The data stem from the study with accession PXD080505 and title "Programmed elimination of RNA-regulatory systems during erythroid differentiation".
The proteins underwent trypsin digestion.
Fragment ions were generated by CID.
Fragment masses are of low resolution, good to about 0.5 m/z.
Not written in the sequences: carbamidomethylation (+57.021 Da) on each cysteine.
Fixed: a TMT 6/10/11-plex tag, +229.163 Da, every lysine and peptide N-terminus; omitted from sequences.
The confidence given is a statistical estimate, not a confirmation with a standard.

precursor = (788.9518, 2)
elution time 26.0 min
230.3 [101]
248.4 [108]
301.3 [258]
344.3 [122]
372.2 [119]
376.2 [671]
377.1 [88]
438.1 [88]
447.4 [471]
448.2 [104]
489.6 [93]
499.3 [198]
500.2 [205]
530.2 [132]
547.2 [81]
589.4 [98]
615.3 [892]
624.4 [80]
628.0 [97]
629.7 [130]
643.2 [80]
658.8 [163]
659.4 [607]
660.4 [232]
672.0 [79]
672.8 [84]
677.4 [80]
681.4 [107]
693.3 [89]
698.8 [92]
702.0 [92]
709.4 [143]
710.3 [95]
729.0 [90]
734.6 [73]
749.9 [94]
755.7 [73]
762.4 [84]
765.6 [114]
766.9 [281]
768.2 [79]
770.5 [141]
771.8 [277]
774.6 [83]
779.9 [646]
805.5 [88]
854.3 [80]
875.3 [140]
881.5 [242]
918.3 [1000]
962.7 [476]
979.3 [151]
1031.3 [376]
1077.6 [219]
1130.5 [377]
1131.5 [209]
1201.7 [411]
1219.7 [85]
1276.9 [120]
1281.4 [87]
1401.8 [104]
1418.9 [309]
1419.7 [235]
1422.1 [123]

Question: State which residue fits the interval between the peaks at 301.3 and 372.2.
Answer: They sit 70.9 apart, and that matches alanine (A) (residue mass 71.0).

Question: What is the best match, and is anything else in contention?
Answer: AAQDSTDLVAK
Estimated confidence: high
Other possibilities: nothing close

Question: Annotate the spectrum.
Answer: 376.2 is y1; 447.4 is y2; 659.4 is y4; 774.6 is y5; 875.3 is y6; 962.7 is y7; 1077.6 is y8; 301.3 is b1; 372.2 is b2; 500.2 is b3; 615.3 is b4; 918.3 is b7; 1031.3 is b8; 1130.5 is b9; 1201.7 is b10; 344.3 is a2; 779.9 is prec-H2O++; 377.1 is y1 M+1; 448.2 is y2 M+1; 660.4 is y4 M+1; 1131.5 is b9 M+1

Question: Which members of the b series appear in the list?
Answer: b1, b2, b3, b4, b7, b8, b9 and b10.

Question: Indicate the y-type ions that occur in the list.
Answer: y1, y2, y4, y5, y6, y7 and y8.